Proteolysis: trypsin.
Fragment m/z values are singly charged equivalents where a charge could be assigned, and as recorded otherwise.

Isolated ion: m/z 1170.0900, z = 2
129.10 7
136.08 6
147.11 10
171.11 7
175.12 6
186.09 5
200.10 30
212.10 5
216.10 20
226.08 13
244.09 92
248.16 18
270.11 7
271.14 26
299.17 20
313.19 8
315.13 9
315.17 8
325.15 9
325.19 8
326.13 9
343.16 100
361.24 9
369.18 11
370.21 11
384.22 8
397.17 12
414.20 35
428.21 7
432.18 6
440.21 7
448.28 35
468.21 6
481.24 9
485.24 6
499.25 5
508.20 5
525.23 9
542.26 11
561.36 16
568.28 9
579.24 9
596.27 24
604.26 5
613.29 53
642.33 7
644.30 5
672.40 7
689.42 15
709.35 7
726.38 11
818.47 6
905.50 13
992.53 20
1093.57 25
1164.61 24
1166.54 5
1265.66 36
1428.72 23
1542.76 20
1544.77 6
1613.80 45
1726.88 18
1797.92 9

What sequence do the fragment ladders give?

The precursor at m/z 1170.0900, charge 2+, has a neutral mass of 2338.165 Da.

The y ladder begins at 19.018 (water plus a proton) and is read from the C-terminus:
y1 147.11: +128.09 = K
y2 248.16: +101.05 = T
y3 361.24: +113.08 = L/I
y4 448.28: +87.04 = S
y5 561.36: +113.08 = L/I
y6 689.42: +128.06 = Q
y8 905.50: +216.08 = perhaps D + T, or E + S (order unknown)
y9 992.53: +87.03 = S
y10 1093.57: +101.04 = T
y11 1164.61: +71.04 = A
y12 1265.66: +101.05 = T
y13 1428.72: +163.06 = Y
y14 1542.76: +114.04 = N
y15 1613.80: +71.04 = A
y16 1726.88: +113.08 = L/I
y17 1797.92: +71.04 = A
From the final y ion to the full peptide (MH+): 541.25 = residues not identified by this step

b ions in order from the N-terminus, measured from a proton (1.007):
b2 244.09: +243.08 = perhaps D + Q, or E + N, or G + W (order unknown)
b3 343.16: +99.07 = V
b4 414.20: +71.04 = A
b5 542.26: +128.06 = Q
b6 613.29: +71.03 = A
b7 726.38: +113.09 = L/I

That gives [243.08 Da]VAQALANYTATS[216.08 Da]QLSLTK; these steps do not settle the rest. I and L are not distinguished.

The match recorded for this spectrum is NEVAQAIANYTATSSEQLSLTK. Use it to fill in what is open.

The gap of 243.08 is NE, calculated 243.086.
The gap of 216.08 is SE, calculated 216.075.
Its calculated mass is 2338.165 Da, and the precursor gives 2338.165.

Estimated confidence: firm
Peak assignments: 147.11: y1, 248.16: y2, 361.24: y3, 448.28: y4, 561.36: y5, 689.42: y6, 905.50: y8, 992.53: y9, 1093.57: y10, 1164.61: y11, 1265.66: y12, 1428.72: y13, 1542.76: y14, 1613.80: y15, 1726.88: y16, 1797.92: y17, 244.09: b2, 343.16: b3, 414.20: b4, 542.26: b5, 613.29: b6, 726.38: b7, 129.10: y1-H2O, 672.40: y6-NH3, 226.08: b2-H2O, 325.15: b3-H2O, 326.13: b3-NH3, 397.17: b4-NH3, 525.23: b5-NH3, 596.27: b6-NH3, 709.35: b7-NH3, 216.10: a2, 315.17: a3, 171.11: int(VA), 186.09: int(AN), 200.10: int(AQ), 271.14: int(AQA), 299.17: int(VAQ), 313.19: int(QAI), 370.21: int(VAQA), 384.22: int(AQAI), 428.21: int(EVAQ), 136.08: Imm-Y